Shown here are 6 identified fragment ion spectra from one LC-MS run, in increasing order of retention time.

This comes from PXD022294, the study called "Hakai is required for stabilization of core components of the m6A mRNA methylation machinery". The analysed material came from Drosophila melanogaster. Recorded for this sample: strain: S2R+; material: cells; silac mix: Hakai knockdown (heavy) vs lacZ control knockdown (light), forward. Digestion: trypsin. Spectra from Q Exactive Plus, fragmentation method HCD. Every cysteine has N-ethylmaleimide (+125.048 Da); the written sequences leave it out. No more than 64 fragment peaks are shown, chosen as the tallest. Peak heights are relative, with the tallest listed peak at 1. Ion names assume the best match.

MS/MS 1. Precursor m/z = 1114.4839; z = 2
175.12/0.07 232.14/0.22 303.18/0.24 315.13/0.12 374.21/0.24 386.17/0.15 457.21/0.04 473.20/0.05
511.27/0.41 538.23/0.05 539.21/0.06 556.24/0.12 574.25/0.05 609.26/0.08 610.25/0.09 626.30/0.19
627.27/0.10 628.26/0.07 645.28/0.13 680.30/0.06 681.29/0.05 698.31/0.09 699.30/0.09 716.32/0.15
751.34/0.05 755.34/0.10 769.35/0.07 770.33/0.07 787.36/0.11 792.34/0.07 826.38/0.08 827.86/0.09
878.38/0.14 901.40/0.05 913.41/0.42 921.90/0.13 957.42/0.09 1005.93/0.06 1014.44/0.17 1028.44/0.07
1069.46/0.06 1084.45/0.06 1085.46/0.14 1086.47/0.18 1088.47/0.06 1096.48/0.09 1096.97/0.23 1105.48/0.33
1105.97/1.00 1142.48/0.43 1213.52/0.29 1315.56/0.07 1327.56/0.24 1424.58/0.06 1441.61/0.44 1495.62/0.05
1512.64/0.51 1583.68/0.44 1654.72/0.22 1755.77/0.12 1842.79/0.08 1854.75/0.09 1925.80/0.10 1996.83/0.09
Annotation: 175.12 (y1 +R) | 232.14 (y2 +G) | 303.18 (y3 +A) | 374.21 (y4 +A) | 511.27 (y5 +H) | 626.30 (y6 +D) | 755.34 (y7 +E) | 826.38 (y8 +A) | 913.41 (y9 +S) | 1028.44 (y10 +D) | 1085.46 (y11 +G) | 1142.48 (y12 +G) | 1213.52 (y13 +A) | 1327.56 (y14 +N) | 1441.61 (y15 +N) | 1512.64 (y16 +A) | 1583.68 (y17 +A) | 792.34 (y17++) | 1654.72 (y18 +A) | 827.86 (y18++) | 1755.77 (y19 +T) | 878.38 (y19++) | 1842.79 (y20 +S) | 921.90 (y20++) | 957.42 (y21++ +A) | 1014.44 (y22++ +N) | 315.13 (b3 +AEN) | 386.17 (b4 +A) | 473.20 (b5 +S) | 574.25 (b6 +T) | 645.28 (b7 +A) | 716.32 (b8 +A) | 787.36 (b9 +A) | 901.40 (b10 +N) | 1086.47 (b12 +NA) | 1315.56 (b15 +GGD) | 1854.75 (b20) | 1925.80 (b21 +A) | 1996.83 (b22 +A) | 1424.58 (y15-NH3) | 1495.62 (y16-NH3) | 1005.93 (y22-NH3++) | 556.24 (b6-H2O) | 628.26 (b7-NH3) | 698.31 (b8-H2O) | 699.30 (b8-NH3) | 769.35 (b9-H2O) | 770.33 (b9-NH3) | 1069.46 (b12-NH3) | 1105.48 (precursor-H2O++) | 1105.97 (precursor-NH3++)
Peptide call: AENASTAAANNAGGDSAEDHAAGR
ID confidence: 99%
Theoretical neutral mass: 2226.9486 Da; Precursor mass error: +2.1 ppm; Intensity explained: 90%; Source protein: Aspartate--tRNA ligase, cytoplasmic (AspRS, Q7K0E6); Measured neutral mass: 2226.953 Da

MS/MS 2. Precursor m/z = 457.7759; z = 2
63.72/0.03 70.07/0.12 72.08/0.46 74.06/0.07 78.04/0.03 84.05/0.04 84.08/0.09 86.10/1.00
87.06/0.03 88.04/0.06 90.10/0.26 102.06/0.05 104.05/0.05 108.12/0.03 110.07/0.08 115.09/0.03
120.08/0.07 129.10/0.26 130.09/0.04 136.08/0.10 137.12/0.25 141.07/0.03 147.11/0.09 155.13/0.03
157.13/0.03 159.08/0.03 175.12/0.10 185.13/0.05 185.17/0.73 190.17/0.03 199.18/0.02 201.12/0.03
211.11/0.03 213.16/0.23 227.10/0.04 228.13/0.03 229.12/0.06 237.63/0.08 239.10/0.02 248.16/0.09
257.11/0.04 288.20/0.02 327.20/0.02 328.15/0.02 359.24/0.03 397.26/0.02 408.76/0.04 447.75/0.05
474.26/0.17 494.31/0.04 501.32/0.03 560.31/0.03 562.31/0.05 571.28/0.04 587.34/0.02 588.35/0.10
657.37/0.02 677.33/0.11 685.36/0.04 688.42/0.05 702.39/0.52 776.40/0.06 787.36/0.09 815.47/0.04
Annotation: 175.12 (y1 +R) | 288.20 (y2 +L) | 501.32 (y4 +NV) | 588.35 (y5 +S) | 702.39 (y6 +N) | 815.47 (y7 +I) | 213.16 (b2 +VI) | 327.20 (b3 +N) | 685.36 (y6-NH3) | 185.17 (a2) | 228.13 (int(IN)) | 72.08 (immonium V) | 86.10 (immonium L/I) | 87.06 (immonium N)
Peptide call: VINSNVLR
ID confidence: 99%
Theoretical neutral mass: 913.5345 Da; Precursor mass error: +3.0 ppm; Intensity explained: 51%; Measured neutral mass: 913.537 Da

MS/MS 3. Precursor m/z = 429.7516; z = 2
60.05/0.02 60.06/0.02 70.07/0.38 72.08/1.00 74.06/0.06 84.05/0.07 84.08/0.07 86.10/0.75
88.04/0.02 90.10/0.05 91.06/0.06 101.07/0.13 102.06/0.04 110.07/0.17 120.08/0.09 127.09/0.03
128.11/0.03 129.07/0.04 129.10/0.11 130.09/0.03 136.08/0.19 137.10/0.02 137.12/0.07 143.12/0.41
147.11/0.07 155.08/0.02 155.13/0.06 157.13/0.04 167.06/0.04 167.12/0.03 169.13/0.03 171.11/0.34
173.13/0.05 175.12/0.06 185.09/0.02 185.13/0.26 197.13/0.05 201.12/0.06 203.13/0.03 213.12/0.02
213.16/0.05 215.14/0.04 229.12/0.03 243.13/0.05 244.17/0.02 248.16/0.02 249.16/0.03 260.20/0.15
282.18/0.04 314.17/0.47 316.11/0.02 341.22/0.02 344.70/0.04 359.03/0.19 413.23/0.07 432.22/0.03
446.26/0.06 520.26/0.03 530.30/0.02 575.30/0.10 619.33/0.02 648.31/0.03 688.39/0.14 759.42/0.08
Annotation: 147.11 (y1 +K) | 260.20 (y2 +L) | 446.26 (y4 +AD) | 575.30 (y5 +E) | 688.39 (y6 +I) | 344.70 (y6++) | 759.42 (y7 +A) | 171.11 (b2 +VA) | 129.10 (y1-H2O) | 130.09 (y1-NH3) | 143.12 (a2) | 157.13 (int(AI-CO)) | 185.13 (int(AI)) | 201.12 (int(DL-CO)) | 215.14 (int(IE-CO)) | 229.12 (int(DL)) | 243.13 (int(IE)) | 314.17 (int(AIE)) | 316.11 (int(EAD)) | 72.08 (immonium V) | 84.05 (immonium E-H2O) | 84.08 (immonium K-NH3) | 86.10 (immonium L/I) | 88.04 (immonium D) | 102.06 (immonium E)
Peptide call: VAIEADLK
ID confidence: 99%
Theoretical neutral mass: 857.4858 Da; Precursor mass error: +3.3 ppm; Intensity explained: 65%; Measured neutral mass: 857.489 Da

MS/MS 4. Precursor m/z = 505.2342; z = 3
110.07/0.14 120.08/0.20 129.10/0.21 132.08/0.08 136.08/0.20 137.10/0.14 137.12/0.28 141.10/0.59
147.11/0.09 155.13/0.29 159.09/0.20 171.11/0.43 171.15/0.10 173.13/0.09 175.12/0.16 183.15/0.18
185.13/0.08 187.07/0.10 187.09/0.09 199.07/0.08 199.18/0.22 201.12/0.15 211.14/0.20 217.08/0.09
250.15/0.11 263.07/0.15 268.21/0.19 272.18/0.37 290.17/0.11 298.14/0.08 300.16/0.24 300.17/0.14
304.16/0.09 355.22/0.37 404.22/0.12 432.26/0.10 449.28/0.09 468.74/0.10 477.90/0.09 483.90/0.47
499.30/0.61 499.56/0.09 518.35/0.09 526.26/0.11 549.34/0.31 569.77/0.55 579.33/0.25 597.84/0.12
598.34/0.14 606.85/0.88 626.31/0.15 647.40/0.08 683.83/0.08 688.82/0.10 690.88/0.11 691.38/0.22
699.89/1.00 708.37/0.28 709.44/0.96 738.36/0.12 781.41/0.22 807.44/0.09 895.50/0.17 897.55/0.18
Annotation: 175.12 (y1 +R) | 304.16 (y2 +E) | 432.26 (y3 +K) | 579.33 (y4 +F) | 290.17 (y4++) | 708.37 (y5 +E) | 807.44 (y6 +V) | 404.22 (y6++) | 468.74 (y7++ +E) | 526.26 (y8++ +D) | 569.77 (y9++ +S) | 626.31 (y10++ +L) | 683.83 (y11++ +D) | 263.07 (b2 +M[Oxidation]D) | 199.07 (b2-CH4SO) | 483.90 (precursor-CH4SO+++) | 499.56 (precursor-NH3+++) | 120.08 (immonium F)
Peptide call: M[Oxidation]DLSDEVEFKER
ID confidence: 99%
Theoretical neutral mass: 1512.6766 Da; Precursor mass error: +2.7 ppm; Intensity explained: 22%; Source protein: JIL-1 anchoring and stabilizing protein, isoform A (Jasper, Q9VAA9); Measured neutral mass: 1512.681 Da

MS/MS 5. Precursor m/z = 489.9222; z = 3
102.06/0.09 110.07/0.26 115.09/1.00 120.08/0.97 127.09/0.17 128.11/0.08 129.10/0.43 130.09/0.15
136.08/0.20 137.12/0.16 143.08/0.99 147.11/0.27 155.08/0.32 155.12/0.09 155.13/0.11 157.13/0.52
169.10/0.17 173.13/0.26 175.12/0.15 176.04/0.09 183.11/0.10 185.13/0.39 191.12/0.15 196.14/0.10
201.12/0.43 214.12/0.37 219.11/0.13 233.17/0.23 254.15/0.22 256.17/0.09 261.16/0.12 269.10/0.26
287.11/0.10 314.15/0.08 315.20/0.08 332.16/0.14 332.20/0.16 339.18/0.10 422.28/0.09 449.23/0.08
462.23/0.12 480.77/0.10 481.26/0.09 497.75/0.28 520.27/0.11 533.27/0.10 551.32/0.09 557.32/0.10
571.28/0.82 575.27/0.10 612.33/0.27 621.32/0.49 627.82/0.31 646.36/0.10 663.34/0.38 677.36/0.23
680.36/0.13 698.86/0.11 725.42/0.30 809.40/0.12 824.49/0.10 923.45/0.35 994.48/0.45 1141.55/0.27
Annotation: 147.11 (y1 +K) | 422.28 (y3 +FK) | 551.32 (y4 +E) | 680.36 (y5 +E) | 809.40 (y6 +E) | 923.45 (y7 +N) | 462.23 (y7++) | 994.48 (y8 +A) | 497.75 (y8++) | 1141.55 (y9 +F) | 571.28 (y9++) | 627.82 (y10++ +L) | 663.34 (y11++ +A) | 698.86 (y12++ +A) | 143.08 (b2 +AA) | 214.12 (b3 +A) | 129.10 (y1-H2O) | 130.09 (y1-NH3) | 115.09 (a2) | 157.13 (int(AL-CO)) | 185.13 (int(AL)) | 191.12 (int(FA-CO)) | 219.11 (int(FA)) | 233.17 (int(LF-CO)) | 256.17 (int(AAL)) | 261.16 (int(LF)) | 332.20 (int(ALF)) | 102.06 (immonium E) | 120.08 (immonium F)
Peptide call: AAALFANEEEFKK
ID confidence: 99%
Theoretical neutral mass: 1466.7405 Da; Precursor mass error: +2.9 ppm; Intensity explained: 62%; Source protein: LD30155p (lost, Q9VN21); Measured neutral mass: 1466.745 Da

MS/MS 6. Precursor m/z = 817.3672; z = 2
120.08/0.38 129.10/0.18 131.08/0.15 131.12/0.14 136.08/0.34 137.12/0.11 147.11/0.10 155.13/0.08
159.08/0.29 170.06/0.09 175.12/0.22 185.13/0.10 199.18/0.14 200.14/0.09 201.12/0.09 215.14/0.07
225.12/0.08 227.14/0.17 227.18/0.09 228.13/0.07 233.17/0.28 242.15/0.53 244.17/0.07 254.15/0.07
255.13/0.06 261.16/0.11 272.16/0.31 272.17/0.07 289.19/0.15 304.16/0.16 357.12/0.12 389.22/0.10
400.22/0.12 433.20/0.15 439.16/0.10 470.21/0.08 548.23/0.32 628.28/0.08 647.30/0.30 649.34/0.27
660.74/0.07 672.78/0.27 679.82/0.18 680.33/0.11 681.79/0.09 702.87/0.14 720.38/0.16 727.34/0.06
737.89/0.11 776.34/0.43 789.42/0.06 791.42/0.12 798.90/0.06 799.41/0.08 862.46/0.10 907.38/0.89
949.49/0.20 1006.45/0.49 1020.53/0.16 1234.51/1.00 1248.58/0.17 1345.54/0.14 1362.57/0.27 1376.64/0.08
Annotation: 175.12 (y1 +R) | 304.16 (y2 +E) | 433.20 (y3 +E) | 548.23 (y4 +D) | 647.30 (y5 +V) | 776.34 (y6 +E) | 907.38 (y7 +M) | 1006.45 (y8 +V) | 1234.51 (y9 +C) | 1362.57 (y10 +Q) | 681.79 (y10++) | 159.08 (b2 +SA) | 272.16 (b3 +L) | 400.22 (b4 +Q) | 628.28 (b5 +C) | 727.34 (b6 +V) | 1345.54 (y10-NH3) | 672.78 (y10-H2O++) | 254.15 (b3-H2O) | 131.08 (a2) | 244.17 (a3) | 185.13 (int(AL)) | 242.15 (int(LQ)) | 357.12 (int(QC)) | 470.21 (int(LQC))
Peptide call: SALQCVMEVDEER
ID confidence: 99%
Theoretical neutral mass: 1632.7124 Da; Precursor mass error: +4.6 ppm; Intensity explained: 56%; Source protein: ATP-binding cassette sub-family F member 2 (Dmel\CG9281, Q9VXR5); Measured neutral mass: 1632.720 Da